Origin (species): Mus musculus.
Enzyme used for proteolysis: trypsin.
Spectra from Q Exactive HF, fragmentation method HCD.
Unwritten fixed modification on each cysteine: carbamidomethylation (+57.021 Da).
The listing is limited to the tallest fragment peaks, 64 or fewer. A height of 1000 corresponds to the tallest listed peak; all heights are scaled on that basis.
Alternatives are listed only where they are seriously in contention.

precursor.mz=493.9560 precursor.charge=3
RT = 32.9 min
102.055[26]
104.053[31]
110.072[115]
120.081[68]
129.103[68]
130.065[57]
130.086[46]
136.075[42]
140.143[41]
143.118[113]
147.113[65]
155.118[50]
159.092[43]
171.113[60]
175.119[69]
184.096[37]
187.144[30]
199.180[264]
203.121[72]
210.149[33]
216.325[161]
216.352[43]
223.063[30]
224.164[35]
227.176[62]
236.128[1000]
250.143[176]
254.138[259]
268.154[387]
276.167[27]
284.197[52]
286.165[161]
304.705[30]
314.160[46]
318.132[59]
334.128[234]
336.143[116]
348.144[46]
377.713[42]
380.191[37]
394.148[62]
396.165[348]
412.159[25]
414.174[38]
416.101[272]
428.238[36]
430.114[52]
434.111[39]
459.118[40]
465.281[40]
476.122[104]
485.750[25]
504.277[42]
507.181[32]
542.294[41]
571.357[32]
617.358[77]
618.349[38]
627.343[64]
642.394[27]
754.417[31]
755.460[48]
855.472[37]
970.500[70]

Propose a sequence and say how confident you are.
ILGLLDTHLK[Succinyl]TR
Posterior probability: 99%
Other possibilities: nothing close

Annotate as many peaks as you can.
imm(H) (110.07), y1 (175.12), a2 (199.18), b2 (227.18), y2 (276.17), b3 (284.20), y5^2+ (377.71), y6^2+ (428.24), y7^2+ (485.75), y3 (504.28), y8^2+ (542.29), y4 (617.36), y10-H2O^2+ (618.35), y10^2+ (627.34), y5 (754.42), y6 (855.47), y7 (970.50)

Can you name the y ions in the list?
y1, y2, y3, y4, y5, y6, y7, y8 and y10.

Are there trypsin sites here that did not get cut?
No missed cleavages.

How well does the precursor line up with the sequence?
The computed m/z is 493.9558; the error is therefore +0.3 ppm.